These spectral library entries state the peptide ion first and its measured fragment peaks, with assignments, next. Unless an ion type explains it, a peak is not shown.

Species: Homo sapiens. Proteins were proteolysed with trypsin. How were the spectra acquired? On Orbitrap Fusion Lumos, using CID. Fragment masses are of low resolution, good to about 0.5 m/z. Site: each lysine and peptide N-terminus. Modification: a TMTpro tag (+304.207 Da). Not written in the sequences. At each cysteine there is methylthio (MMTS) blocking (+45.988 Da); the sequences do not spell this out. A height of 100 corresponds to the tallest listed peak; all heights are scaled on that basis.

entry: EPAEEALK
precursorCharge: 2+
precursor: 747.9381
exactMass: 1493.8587
peak_list:
- [1062.53, 12.0, "y7 iso1"]
- [1061.61, 100.0, "y7"]
- [1044.53, 19.9, "b7"]
- [1043.55, 5.0, "y7-H2O"]
- [931.40, 10.9, "b6"]
- [893.45, 6.4, "y5"]
- [860.39, 13.1, "b5"]
- [764.54, 10.4, "y4"]
- [738.96, 30.2, "parent-H2O^2+"]
- [731.34, 14.3, "b4"]
- [713.33, 2.9, "b4-H2O"]
- [635.45, 15.2, "y3"]
- [602.21, 3.8, "b3"]
- [564.38, 11.4, "y2"]
- [451.30, 31.1, "y1"]
- [434.27, 61.9, "b1"]
- [406.30, 6.4, "a1"]
Reliability: 99%